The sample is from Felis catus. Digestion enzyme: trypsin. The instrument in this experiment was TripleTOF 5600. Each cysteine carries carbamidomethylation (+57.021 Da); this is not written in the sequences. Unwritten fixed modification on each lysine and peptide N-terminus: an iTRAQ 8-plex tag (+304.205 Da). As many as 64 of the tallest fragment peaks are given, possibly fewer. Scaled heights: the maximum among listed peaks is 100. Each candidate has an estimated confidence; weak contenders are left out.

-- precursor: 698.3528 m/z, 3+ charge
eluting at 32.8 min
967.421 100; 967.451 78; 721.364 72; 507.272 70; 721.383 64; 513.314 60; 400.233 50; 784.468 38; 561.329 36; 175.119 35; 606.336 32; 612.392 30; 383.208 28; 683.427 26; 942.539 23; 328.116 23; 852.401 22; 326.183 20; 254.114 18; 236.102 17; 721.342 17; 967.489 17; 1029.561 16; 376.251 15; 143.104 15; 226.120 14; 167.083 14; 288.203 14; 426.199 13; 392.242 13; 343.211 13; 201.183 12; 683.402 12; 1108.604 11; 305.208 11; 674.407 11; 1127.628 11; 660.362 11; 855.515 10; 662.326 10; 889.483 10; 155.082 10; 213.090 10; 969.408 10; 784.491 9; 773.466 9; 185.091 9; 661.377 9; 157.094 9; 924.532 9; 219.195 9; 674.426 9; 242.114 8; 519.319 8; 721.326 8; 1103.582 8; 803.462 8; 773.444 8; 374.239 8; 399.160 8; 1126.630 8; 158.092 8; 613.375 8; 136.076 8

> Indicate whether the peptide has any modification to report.
None to report.

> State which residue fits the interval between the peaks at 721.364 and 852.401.
A difference of 131.037 is observed; it matches methionine (M), residue mass 131.040.

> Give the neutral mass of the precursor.
M = (m/z − 1.00728) × 3 = 2092.037 Da.

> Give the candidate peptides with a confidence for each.
SDVDMDPSSATAVLGPAR (high)

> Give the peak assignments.
- internal-GP, 155.082
- y_1-NH3, 158.092
- internal-PS-H2O, 167.083
- y_1, 175.119
- internal-PS, 185.091
- internal-GPA, 226.120
- y_3-NH3, 326.183
- y_3, 343.211
- y_4-NH3, 383.208
- b_1, 392.242
- y_4, 400.233
- b_2, 507.272
- y_5, 513.314
- b_3, 606.336
- y_6, 612.392
- y_7, 683.427
- b_4, 721.364
- y_8, 784.468
- b_5, 852.401
- y_9, 855.515
- y_10-H2O, 924.532
- y_10, 942.539
- b_6, 967.421
- y_11, 1029.561
- y_12-H2O, 1108.604
- y_12, 1126.630